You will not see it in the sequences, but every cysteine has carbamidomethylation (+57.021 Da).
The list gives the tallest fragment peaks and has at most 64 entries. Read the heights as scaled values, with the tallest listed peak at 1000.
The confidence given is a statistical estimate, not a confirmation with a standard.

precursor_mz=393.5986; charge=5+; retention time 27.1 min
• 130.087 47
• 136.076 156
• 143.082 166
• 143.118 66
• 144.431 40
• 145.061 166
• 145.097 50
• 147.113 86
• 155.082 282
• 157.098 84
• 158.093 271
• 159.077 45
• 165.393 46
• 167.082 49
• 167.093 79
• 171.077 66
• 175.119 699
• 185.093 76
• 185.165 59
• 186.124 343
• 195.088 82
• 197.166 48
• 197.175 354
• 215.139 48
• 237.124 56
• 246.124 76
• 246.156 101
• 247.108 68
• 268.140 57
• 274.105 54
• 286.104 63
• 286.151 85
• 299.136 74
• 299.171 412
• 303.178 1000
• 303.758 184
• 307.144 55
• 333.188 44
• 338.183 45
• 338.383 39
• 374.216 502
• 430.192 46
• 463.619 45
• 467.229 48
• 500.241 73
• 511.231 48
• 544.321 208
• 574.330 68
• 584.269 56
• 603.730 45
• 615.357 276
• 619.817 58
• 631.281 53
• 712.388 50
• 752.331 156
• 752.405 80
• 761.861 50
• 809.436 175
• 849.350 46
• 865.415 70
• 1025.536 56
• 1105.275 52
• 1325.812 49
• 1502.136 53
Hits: none found
Measured neutral mass: 1962.957 Da

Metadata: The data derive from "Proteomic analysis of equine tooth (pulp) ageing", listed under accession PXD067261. The sample originates from Equus caballus. Experimental condition: material: dental pulp of cheek tooth; extract: guanidine hydrochloride extract. Peptides were generated by digestion with trypsin. The instrument in this experiment was Q Exactive HF.